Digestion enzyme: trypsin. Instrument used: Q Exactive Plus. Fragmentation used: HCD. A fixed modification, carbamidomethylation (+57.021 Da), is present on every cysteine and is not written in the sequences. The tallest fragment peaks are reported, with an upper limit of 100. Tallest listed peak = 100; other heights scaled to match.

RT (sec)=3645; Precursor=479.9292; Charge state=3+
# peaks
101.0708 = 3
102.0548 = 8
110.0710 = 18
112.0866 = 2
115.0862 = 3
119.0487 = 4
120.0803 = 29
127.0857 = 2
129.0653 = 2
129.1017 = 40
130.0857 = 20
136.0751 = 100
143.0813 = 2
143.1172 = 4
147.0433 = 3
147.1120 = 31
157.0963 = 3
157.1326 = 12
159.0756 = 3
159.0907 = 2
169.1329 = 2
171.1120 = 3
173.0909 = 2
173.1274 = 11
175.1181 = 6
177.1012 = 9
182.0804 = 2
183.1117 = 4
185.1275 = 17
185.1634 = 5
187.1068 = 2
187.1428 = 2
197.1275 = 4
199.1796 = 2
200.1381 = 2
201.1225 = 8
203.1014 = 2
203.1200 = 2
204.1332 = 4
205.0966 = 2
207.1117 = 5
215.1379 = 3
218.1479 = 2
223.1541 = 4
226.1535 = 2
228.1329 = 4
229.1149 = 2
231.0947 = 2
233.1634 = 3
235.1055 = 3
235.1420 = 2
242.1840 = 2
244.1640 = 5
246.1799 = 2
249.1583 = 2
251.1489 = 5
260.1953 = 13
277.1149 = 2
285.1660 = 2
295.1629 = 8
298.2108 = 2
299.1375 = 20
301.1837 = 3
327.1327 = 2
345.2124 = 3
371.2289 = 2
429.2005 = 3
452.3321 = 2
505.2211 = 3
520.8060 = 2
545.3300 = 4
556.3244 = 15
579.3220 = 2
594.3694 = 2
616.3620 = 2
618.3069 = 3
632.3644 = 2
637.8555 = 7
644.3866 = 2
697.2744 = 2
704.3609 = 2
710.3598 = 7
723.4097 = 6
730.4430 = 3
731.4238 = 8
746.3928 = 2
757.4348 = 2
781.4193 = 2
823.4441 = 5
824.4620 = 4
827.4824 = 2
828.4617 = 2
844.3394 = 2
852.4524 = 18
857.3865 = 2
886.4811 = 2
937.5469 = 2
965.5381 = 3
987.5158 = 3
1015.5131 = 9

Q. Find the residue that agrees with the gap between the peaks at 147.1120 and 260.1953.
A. The spacing of 113.0833 matches leucine or isoleucine (L/I), whose residue mass is 113.0841.

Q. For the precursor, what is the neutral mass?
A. 1436.766 Da, calculated as (m/z − 1.00728) × 3.

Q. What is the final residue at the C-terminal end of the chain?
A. K, lysine.

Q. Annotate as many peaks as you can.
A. 147.1120 -> y1+ +K; 260.1953 -> y2+ +I; 827.4824 -> y7+; 520.8060 -> y9++ +GR; 556.3244 -> y10++ +A; 637.8555 -> y11++ +Y; 327.1327 -> b2+ +YY; 129.1017 -> y1-H2O+; 130.0857 -> y1-NH3+; 242.1840 -> y2-H2O+; 371.2289 -> y3-H2O+; 299.1375 -> a2+; 285.1660 -> int. AGR; 102.0548 -> E immonium; 112.0866 -> R-NH3 immonium; 136.0751 -> Y immonium

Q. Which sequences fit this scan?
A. YYAGRPVIEQ(+0.98)IK
Posterior probability: 0.95
Other contenders: none

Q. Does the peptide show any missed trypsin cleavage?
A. No missed cleavages.

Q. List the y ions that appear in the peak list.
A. y1, y2, y7, y9, y10 and y11.

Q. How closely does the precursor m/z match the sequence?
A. The calculated value is m/z 479.9294, and the resulting error is -0.4 ppm.